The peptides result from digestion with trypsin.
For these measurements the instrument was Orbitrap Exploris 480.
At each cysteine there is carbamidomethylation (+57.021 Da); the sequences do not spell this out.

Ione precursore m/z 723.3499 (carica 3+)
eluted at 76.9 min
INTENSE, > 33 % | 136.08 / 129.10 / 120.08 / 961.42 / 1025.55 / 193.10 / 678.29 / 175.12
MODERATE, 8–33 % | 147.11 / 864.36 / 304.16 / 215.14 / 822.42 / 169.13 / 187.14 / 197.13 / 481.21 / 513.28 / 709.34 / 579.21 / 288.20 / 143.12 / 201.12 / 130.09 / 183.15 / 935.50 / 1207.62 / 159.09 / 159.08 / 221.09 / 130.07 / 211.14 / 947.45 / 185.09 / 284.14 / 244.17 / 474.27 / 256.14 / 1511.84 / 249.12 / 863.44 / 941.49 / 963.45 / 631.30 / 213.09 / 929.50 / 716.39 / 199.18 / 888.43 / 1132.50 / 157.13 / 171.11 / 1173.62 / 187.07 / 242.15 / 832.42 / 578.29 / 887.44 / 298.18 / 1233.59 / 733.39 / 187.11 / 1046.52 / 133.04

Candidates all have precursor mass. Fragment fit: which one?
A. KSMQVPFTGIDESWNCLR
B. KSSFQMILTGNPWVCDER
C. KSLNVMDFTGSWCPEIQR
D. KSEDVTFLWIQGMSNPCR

Answer: B

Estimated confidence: 99%
What each peak is: 120.08 immonium F, 961.42 y7, 678.29 y5, 175.12 y1, 864.36 y6, 304.16 y2, 822.42 b7, 481.21 y7(2+), 709.34 b6, 935.50 b8, 1207.62 b11, 159.09 immonium W, 1132.50 y9, 578.29 b5, 133.04 immonium C(cam)